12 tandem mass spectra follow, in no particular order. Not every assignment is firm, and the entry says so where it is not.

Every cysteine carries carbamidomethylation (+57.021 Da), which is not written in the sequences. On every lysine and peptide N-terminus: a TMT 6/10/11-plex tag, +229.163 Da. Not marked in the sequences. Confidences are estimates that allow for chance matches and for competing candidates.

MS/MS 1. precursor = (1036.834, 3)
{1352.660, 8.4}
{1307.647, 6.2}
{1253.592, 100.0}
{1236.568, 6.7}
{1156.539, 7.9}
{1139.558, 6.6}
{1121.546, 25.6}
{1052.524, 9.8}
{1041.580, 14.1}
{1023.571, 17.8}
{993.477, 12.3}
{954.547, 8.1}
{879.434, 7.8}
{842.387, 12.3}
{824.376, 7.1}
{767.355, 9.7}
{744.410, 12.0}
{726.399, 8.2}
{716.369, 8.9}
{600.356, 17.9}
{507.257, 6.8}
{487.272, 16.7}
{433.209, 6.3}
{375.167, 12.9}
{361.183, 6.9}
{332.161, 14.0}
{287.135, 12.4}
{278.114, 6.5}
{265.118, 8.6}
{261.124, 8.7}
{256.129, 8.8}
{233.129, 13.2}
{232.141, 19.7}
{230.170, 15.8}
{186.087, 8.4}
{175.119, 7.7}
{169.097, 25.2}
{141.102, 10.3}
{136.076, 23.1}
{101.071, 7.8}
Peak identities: y1 175.119, y2 232.141, y3 361.183, y6 716.369, y7 879.434, y8 993.477, y9 1156.539, y10 1253.592, y11 1352.660, b6 842.387, b8 1052.524, b9 1139.558, b11 1307.647, y10-17 1236.568, b3-98 487.272, b4-98 600.356, b5-18 767.355, b6-98 744.410, b6-18 824.376, b8-98 954.547, b9-98 1041.580, b9-18 1121.546, int PA-28 141.102, int PA 169.097, int GQ 186.087, int PY-28 233.129, int SPA 256.129, int PY 261.124, int YT 265.118, int YN 278.114, int TGQ 287.135, int PAY 332.161, int PYN 375.167, int PAYT 433.209, Imm-Q 101.071, Imm-Y 136.076, intact tag 230.170
Proposed sequence: TSS[+79.9663]ISGPLSPAYTGQVPYNYNQLEGR
Assignment confidence: 50%
Next best: TS[+79.9663]SISGPLSPAYTGQVPYNYNQLEGR, probability 35%; T[+79.9663]SSISGPLSPAYTGQVPYNYNQLEGR, probability 15%
These differ only in where the modification sits.
Source protein: Isoform 2 of Spectrin beta chain, non-erythrocytic 1 (SPTBN1, Q01082-3)
Taxon: Homo sapiens

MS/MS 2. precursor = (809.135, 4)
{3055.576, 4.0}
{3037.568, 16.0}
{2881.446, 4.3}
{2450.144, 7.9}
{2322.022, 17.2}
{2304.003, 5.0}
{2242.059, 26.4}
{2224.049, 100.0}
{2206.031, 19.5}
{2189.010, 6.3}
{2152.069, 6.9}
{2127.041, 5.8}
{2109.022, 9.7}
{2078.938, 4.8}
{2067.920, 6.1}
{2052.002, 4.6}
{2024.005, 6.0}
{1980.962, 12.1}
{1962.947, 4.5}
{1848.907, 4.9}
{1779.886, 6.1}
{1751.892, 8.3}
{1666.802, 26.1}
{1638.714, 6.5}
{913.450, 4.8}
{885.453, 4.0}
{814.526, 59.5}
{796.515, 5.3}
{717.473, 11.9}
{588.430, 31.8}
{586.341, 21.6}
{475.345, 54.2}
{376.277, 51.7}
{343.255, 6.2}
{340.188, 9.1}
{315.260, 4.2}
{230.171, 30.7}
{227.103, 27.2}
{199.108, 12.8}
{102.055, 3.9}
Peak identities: y1 376.277, y2 475.345, y3 588.430, y4 717.473, y5 814.526, y14 1751.892, b1 343.255, b4 586.341, y5-18 796.515, b7-98 913.450, b17-98 2078.938, b20-98 2322.022, a1 315.260, int PE-28 199.108, int PE 227.103, int PEI 340.188, Imm-E 102.055, intact tag 230.171
Proposed sequence: LGADES[+79.9663]EEEGRRGS[+79.9663]LSNAGDPEIVK
Assignment confidence: 40%
Next best: LGADES[+79.9663]EEEGRRGSLS[+79.9663]NAGDPEIVK, probability 35%; LGADESEEEGRRGS[+79.9663]LS[+79.9663]NAGDPEIVK, probability 10%
These differ only in where the modification sits.
Source protein: Nardilysin (NRDC, O43847)
Taxon: Homo sapiens

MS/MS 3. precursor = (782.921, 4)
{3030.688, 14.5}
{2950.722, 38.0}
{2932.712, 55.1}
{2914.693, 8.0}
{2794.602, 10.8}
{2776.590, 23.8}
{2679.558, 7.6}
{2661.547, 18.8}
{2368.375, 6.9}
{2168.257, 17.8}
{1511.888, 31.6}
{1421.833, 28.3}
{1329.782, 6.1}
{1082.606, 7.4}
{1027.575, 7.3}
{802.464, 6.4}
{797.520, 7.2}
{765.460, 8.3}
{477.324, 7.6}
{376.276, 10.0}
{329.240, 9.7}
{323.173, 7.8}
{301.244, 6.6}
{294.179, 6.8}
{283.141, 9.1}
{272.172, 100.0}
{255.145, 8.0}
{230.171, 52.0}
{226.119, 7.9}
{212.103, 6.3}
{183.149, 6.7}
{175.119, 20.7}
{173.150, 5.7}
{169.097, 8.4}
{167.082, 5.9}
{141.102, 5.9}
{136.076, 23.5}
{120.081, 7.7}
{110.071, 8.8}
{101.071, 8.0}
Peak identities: y1 175.119, y2 272.172, b1 329.240, b8 1329.782, y2-17 255.145, y7-98 765.460, y11-98 1421.833, b10-98 1511.888, b14-98 2168.257, b16-98 2368.375, a1 301.244, Imm-Q 101.071, intact tag 230.171
Proposed sequence: VQSLEGEKLS[+79.9663]PKSDISPLT[+79.9663]PR
Assignment confidence: 55%
Next best: VQSLEGEKLS[+79.9663]PKSDIS[+79.9663]PLTPR, probability 30%
These differ only in where the modification sits.
Source protein: Microtubule-associated protein 1B (MAP1B, P46821)
Taxon: Homo sapiens

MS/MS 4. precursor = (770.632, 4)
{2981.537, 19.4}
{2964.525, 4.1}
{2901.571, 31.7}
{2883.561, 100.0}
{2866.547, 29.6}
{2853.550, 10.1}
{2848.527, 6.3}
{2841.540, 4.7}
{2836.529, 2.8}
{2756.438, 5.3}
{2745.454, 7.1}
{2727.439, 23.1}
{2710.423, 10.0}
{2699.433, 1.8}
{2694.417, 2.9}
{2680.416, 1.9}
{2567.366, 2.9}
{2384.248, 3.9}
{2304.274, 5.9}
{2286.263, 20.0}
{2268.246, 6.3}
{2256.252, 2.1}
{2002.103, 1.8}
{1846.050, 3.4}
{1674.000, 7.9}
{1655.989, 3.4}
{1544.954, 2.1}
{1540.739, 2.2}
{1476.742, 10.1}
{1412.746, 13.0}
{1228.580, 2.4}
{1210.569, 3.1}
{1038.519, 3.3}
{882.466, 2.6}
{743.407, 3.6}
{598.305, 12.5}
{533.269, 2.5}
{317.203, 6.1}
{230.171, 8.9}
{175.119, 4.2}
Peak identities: y1 175.119, y5 533.269, y7 743.407, y10 1544.954, y11 1674.000, y13 1846.050, y18 2384.248, b1 317.203, y11-18 1655.989, y15-98 2002.103, y18-98 2286.263, b4-98 598.305, b7-98 882.466, intact tag 230.171
Proposed sequence: SPS[+79.9663]DAGRSS[+79.9663]GDESKKPLPSSSR
Assignment confidence: 40%
Next best: SPS[+79.9663]DAGRS[+79.9663]SGDESKKPLPSSSR, probability 35%; S[+79.9663]PSDAGRSS[+79.9663]GDESKKPLPSSSR, probability 5%; S[+79.9663]PSDAGRS[+79.9663]SGDESKKPLPSSSR, probability 5%
These differ only in where the modification sits.
Source protein: Neuron navigator 2 (NAV2, Q8IVL1)
Taxon: Homo sapiens

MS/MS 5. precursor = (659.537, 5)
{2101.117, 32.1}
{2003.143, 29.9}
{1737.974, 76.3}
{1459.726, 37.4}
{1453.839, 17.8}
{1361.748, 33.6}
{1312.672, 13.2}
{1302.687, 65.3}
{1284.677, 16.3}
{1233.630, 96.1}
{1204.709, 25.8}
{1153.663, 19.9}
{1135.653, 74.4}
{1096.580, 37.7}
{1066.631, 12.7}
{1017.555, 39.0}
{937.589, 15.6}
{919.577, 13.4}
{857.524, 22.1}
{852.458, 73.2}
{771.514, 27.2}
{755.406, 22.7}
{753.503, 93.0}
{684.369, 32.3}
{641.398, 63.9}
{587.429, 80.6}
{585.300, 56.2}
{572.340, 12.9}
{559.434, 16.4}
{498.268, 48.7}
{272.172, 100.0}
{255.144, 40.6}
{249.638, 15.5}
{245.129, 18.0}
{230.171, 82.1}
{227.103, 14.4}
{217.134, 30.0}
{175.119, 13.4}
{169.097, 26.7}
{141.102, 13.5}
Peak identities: y1 175.119, y2 272.172, y4 498.268, y4^2 249.638, y5 585.300, y6 684.369, y7 755.406, y8 852.458, y10 1096.580, y11 1453.839, b1 587.429, b3 771.514, y2-17 255.144, b3-18 753.503, b5-98 937.589, b5-18 1017.555, b6-98 1066.631, b7-98 1233.630, b9-98 1459.726, a1 559.434, int PA-28 141.102, int PA 169.097, int PF-28 217.134, int PE 227.103, int PF 245.129, int PWK 641.398, intact tag 230.171
Proposed sequence: KPSPS[+79.9663]ES[+79.9663]PEPWKPFPAVSPEPR
Assignment confidence: 55%
Next best: KPS[+79.9663]PSES[+79.9663]PEPWKPFPAVSPEPR, probability 45%
These differ only in where the modification sits.
Source protein: Chromosome alignment-maintaining phosphoprotein 1 (CHAMP1, Q96JM3)
Taxon: Homo sapiens

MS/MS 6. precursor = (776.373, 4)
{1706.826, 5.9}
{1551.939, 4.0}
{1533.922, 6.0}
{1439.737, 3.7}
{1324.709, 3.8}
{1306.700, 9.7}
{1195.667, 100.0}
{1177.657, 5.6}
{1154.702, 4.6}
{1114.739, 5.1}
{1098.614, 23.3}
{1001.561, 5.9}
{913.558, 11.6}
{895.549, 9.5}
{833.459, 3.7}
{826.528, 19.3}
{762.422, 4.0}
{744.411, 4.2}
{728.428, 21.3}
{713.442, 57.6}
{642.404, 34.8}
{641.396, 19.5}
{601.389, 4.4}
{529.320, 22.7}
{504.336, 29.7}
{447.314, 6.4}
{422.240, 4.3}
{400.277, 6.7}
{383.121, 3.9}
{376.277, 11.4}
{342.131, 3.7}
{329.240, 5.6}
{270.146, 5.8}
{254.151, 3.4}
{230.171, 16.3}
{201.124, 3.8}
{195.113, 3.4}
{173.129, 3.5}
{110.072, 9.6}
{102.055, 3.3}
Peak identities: y1 376.277, y2 447.314, y3 504.336, y4 641.396, y5 728.428, y8 1001.561, y9 1098.614, y10 1195.667, y11 1324.709, y12 1439.737, b1 329.240, b2 400.277, b3 529.320, b4 642.404, b5 713.442, b6 826.528, b7 913.558, y10-18 1177.657, y11-18 1306.700, b7-18 895.549, int LS-28 173.129, int PP 195.113, int LS 201.124, int DEP 342.131, Imm-E 102.055, Imm-H 110.072, intact tag 230.171
Proposed sequence: VAELALSLS[+79.9663]S[+79.9663]TSDDEPPSSVSHGAK
Assignment confidence: 25%
Next best: VAELALSLS[+79.9663]STS[+79.9663]DDEPPSSVSHGAK, probability 20%; VAELALSLS[+79.9663]ST[+79.9663]SDDEPPSSVSHGAK, probability 15%; VAELALSLSS[+79.9663]TS[+79.9663]DDEPPSSVSHGAK, probability 15%
These differ only in where the modification sits.

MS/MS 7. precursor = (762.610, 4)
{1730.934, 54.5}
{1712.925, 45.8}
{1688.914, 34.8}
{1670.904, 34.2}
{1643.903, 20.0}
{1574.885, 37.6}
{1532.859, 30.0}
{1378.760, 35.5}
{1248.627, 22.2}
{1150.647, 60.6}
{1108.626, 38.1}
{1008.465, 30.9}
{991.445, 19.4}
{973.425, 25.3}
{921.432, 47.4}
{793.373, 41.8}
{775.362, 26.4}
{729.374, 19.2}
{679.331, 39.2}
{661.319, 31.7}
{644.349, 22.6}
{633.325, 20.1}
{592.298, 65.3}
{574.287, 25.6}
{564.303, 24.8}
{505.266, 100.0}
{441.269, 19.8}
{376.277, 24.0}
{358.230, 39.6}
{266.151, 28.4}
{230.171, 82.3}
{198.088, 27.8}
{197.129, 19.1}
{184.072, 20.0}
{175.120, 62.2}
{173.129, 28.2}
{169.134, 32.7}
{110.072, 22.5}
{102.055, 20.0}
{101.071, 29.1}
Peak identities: y1 175.120, y5 644.349, y10 1248.627, b2 358.230, b3 505.266, b4 592.298, b5 679.331, b6 793.373, b7 921.432, b8 1008.465, y10-98 1150.647, y12-98 1378.760, y14-98 1574.885, b3-64 441.269, b4-18 574.287, b5-18 661.319, b6-64 729.374, b6-18 775.362, b8-17 991.445, a4 564.303, int PV-28 169.134, int PV 197.129, Imm-Q 101.071, Imm-E 102.055, intact tag 230.171
Proposed sequence: AGM[+15.9949]SSNQSISS[+79.9663]PVLDAVPRT[+79.9663]PSRER
Assignment confidence: 75%
Next best: AGM[+15.9949]SSNQSIS[+79.9663]SPVLDAVPRT[+79.9663]PSRER, probability 20%
These differ only in where the modification sits.
Source protein: Serine/arginine repetitive matrix protein 2 (SRRM2, Q9UQ35)
Taxon: Homo sapiens

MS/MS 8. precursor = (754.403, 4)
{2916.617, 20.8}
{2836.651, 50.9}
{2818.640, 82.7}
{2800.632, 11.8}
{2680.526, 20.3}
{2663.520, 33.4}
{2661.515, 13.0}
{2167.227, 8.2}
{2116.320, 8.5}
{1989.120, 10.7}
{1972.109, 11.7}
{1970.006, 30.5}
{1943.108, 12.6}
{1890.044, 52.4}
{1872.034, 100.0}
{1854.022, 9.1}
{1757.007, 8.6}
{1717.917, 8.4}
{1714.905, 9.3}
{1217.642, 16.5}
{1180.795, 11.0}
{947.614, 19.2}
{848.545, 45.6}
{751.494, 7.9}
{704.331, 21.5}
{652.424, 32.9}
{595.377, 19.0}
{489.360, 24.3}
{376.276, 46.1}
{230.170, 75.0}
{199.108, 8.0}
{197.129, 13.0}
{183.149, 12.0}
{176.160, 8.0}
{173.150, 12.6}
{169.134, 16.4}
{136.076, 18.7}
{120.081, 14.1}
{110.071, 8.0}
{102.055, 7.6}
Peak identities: y1 376.276, y2 489.360, y3 652.424, y4 751.494, y5 848.545, y6 947.614, b4 704.331, b7-98 1217.642, b11-98 1970.006, Imm-E 102.055, Imm-Y 136.076, intact tag 230.170
Proposed sequence: TEEDSKS[+79.9663]IKS[+79.9663]DVPVYLK
Assignment confidence: 45%
Next best: TEEDS[+79.9663]KSIKS[+79.9663]DVPVYLK, probability 40%; TEEDS[+79.9663]KS[+79.9663]IKSDVPVYLK, probability 10%
These differ only in where the modification sits.
Source protein: Centrosomal protein of 170 kDa (CEP170, Q5SW79)
Taxon: Homo sapiens

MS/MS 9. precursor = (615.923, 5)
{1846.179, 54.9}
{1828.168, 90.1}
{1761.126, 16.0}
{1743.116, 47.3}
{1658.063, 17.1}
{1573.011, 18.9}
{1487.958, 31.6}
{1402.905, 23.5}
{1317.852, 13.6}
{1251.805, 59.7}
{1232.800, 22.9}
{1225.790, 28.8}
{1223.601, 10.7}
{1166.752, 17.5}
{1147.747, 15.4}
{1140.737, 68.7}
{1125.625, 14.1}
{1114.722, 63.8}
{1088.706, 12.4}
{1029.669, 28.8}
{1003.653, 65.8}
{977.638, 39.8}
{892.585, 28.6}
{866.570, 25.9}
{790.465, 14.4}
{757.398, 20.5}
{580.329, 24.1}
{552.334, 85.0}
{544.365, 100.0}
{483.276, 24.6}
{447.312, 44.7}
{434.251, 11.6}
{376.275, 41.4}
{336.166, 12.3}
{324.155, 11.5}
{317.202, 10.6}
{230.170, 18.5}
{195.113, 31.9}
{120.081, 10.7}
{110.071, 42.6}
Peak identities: y1 376.275, y2 447.312, y3 544.365, b1 317.202, b9 1223.601, b3-98 483.276, b4-98 580.329, b6-98 790.465, b9-98 1125.625, int PPE 324.155, int PTH 336.166, Imm-H 110.071, Imm-F 120.081, intact tag 230.170
Proposed sequence: SPS[+79.9663]PPLPTHIPPEPPRT[+79.9663]PPFPAK
Assignment confidence: 90%
Mods: phosphorylation on S3 and phosphorylation on T17
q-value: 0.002
Source protein: Phosphatase and actin regulator 4 (PHACTR4, Q8IZ21)
Taxon: Homo sapiens
Order taken from the database: P2-H9, I10-F20

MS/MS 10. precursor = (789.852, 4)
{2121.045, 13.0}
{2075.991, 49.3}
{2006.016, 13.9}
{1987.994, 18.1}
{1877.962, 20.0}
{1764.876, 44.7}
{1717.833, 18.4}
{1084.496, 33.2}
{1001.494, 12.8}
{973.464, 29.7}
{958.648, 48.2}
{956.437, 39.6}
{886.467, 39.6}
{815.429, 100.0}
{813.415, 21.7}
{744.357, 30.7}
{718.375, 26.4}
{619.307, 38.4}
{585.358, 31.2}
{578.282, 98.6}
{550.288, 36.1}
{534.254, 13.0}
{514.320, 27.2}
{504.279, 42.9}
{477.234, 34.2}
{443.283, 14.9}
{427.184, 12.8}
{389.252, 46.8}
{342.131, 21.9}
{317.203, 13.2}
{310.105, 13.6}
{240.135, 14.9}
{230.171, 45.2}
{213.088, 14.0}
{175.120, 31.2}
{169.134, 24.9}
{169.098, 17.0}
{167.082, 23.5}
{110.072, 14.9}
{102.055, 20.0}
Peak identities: y1 175.120, y3 389.252, y4 504.279, y5 619.307, y6 718.375, y7 815.429, y8 886.467, y9 1001.494, b1 317.203, b2 477.234, b3 578.282, b5-98 744.357, b7-98 956.437, b8-98 1084.496, a3 550.288, int AP 169.098, int PD 213.088, int PVDD 427.184, Imm-E 102.055, Imm-H 110.072, intact tag 230.171
Proposed sequence: SCTPS[+79.9663]PDQIS[+79.9663]HRASLEDAPVDDLTR
Assignment confidence: 50%
Next best: SCTPS[+79.9663]PDQISHRAS[+79.9663]LEDAPVDDLTR, probability 45%
These differ only in where the modification sits.
Source protein: Zinc finger CCCH-type antiviral protein 1 (ZC3HAV1, Q7Z2W4)
Taxon: Homo sapiens

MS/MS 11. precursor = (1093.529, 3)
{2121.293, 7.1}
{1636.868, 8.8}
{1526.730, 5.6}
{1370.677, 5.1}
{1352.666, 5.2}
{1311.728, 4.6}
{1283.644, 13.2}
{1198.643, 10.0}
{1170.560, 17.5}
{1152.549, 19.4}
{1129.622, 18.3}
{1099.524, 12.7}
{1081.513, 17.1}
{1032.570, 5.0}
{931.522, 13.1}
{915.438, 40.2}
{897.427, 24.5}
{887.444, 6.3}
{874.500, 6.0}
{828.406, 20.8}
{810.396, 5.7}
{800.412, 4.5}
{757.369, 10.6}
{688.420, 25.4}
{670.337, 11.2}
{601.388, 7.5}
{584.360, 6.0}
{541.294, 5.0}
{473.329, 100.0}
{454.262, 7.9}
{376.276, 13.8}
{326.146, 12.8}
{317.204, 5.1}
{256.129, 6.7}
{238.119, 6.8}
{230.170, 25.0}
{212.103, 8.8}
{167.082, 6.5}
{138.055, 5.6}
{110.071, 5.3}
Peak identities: y1 376.276, y2 473.329, y3 601.388, y4 688.420, y5 874.500, y6 931.522, y7 1032.570, y8 1129.622, b1 317.204, b2 454.262, b3 541.294, b4 670.337, b5 757.369, b6 828.406, b7 915.438, b9 1099.524, b10 1170.560, b11 1283.644, b12 1370.677, y3-17 584.360, y9-98 1198.643, y10-98 1311.728, y13-98 1636.868, b6-18 810.396, b7-18 897.427, b9-18 1081.513, b10-18 1152.549, b12-18 1352.666, b14-18 1526.730, a6 800.412, a7 887.444, int PN 212.103, int ASP-18 238.119, int ASP 256.129, int PNN 326.146, Imm-H 110.071, intact tag 230.170
Proposed sequence: SHSESASPSALSSSPNNLS[+79.9663]PTGWSQPK
Assignment confidence: 98%
Mods: phosphorylation on S19
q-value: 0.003
Source protein: RAF proto-oncogene serine/threonine-protein kinase (RAF1, P04049)
Taxon: Homo sapiens
Order taken from the database: P8-S9, S13-S19

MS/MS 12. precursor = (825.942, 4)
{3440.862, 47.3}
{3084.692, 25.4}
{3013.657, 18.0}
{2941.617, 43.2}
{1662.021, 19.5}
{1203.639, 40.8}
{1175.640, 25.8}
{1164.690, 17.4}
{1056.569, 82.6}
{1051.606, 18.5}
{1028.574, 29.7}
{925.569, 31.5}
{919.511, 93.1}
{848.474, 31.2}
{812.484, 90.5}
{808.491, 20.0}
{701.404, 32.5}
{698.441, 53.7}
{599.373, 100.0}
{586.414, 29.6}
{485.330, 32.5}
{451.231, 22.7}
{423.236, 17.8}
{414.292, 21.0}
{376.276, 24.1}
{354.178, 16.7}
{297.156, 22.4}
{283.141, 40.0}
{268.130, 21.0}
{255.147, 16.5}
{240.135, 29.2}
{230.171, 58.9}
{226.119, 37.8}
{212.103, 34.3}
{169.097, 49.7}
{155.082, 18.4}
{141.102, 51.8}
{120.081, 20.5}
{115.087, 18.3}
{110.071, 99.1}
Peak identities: y1 376.276, y3 586.414, b4 701.404, b5 848.474, b6 919.511, b7 1056.569, b8 1203.639, a7 1028.574, a8 1175.640, int PAA 240.135, int QPA 297.156, Imm-H 110.071, Imm-F 120.081, intact tag 230.171
Proposed sequence: QTELFAHFIQPAAQKT[+79.9663]PTS[+79.9663]PLK
Assignment confidence: 50%
Next best: QTELFAHFIQPAAQKTPT[+79.9663]S[+79.9663]PLK, probability 30%; QTELFAHFIQPAAQKT[+79.9663]PT[+79.9663]SPLK, probability 10%
These differ only in where the modification sits.
Source protein: SWI/SNF-related matrix-associated actin-dependent regulator of chromatin subfamily A member 5 (SMARCA5, O60264)
Taxon: Homo sapiens

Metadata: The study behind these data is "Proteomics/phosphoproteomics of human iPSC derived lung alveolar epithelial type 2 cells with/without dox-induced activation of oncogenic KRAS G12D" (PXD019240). The sample derives from Homo sapiens. Enzyme: trypsin. Source instrument: Q Exactive HF-X. Processing: isotope clusters collapsed and converted to charge 1; other peaks left as measured.